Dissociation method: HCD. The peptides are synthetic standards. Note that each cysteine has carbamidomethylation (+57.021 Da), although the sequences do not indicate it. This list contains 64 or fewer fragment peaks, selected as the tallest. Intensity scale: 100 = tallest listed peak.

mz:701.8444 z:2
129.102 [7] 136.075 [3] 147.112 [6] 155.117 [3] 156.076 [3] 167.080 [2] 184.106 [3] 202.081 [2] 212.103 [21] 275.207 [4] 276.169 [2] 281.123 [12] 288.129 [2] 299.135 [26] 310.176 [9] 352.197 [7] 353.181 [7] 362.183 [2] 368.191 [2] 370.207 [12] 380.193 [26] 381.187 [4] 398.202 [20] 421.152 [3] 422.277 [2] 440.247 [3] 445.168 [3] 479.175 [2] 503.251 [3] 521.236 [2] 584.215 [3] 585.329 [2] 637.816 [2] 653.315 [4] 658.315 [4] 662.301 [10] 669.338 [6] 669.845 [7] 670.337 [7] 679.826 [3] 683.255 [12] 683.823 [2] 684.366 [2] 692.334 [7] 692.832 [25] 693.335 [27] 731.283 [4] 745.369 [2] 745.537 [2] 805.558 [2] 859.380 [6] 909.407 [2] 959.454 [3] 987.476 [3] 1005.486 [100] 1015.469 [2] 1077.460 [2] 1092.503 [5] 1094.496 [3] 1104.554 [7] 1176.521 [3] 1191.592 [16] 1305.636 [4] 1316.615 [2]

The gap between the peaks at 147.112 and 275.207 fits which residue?
They sit 128.095 apart, and that matches lysine (K) (residue mass 128.095).

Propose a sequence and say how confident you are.
* PNSVPYCYFKK (prob. 0.99)

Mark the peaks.
147.112 [y(1)+]; 275.207 [y(2)+]; 422.277 [y(3)+]; 745.369 [y(5)+]; 1005.486 [y(7)+]; 503.251 [y(7)++]; 1104.554 [y(8)+]; 1191.592 [y(9)+]; 1305.636 [y(10)+]; 653.315 [y(10)++]; 212.103 [b(2)+]; 299.135 [b(3)+]; 398.202 [b(4)+]; 658.315 [b(6)+]; 129.102 [y(1)-H2O+]; 281.123 [b(3)-H2O+]; 380.193 [b(4)-H2O+]; 184.106 [a(2)+]; 370.207 [a(4)+]; 692.832 [prec-H2O++]; 693.335 [prec-NH3++]; 202.081 [NS internal]; 276.169 [FK internal]; 421.152 [PYC internal]; 584.215 [PYCY internal]; 731.283 [PYCYF internal]; 859.380 [PYCYFK internal]; 136.075 [Imm-Y]

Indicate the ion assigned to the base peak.
m/z 1005.486 is assigned as y(7)+, that is, the last 7 residues (PYCYFKK), charge 1+.